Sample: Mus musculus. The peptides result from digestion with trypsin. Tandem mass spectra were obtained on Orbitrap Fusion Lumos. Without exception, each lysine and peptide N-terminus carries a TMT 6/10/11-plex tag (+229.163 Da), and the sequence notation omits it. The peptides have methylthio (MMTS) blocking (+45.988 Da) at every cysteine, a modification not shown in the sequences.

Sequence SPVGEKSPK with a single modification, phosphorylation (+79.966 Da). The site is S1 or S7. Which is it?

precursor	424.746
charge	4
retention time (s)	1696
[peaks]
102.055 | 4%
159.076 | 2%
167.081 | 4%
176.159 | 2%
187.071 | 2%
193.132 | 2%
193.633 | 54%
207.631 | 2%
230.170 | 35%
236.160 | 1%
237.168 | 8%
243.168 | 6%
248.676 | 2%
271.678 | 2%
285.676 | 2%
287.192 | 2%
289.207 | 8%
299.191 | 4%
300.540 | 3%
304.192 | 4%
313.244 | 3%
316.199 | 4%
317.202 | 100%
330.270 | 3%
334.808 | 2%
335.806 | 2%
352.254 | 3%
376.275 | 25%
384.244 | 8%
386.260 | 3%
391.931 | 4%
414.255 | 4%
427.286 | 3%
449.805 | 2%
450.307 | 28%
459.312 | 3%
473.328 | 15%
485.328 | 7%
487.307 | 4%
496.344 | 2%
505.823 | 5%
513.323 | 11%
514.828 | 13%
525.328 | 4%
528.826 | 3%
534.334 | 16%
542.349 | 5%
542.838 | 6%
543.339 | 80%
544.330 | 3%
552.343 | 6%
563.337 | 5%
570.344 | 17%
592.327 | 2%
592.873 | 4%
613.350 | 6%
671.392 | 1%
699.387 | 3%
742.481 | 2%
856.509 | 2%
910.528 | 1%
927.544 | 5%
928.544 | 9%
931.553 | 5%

There is a fit between b1 at 317.202, b3 at 513.323 and b4 at 570.344 and S7, and none between b1 at 317.202, b3 at 513.323 and b4 at 570.344 and S1. The site turns out to be S7: SPVGEKS[Phospho]PK.

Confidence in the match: very strong
Assigned peaks: imm. E (102.055), internal GE-CO (159.076), internal GE (187.071), cleaved tag (230.170), y2(2+) (237.168), y3-H3PO4(2+) (271.678), a1 (289.207), b1 (317.202), y1 (376.275), a2 (386.260), b2 (414.255), y4-H3PO4(2+) (450.307), internal EK-CO (459.312), y2 (473.328), a3 (485.328), internal EK (487.307), b3 (513.323), y5-H3PO4(2+) (514.828), b6(2+) (528.826), y3-H3PO4 (542.349), y6-H3PO4(2+) (543.339), internal GEK (544.330), b7-H3PO4(2+) (563.337), b4 (570.344), y6(2+) (592.327), y7-H3PO4(2+) (592.873), a5 (671.392), b5 (699.387)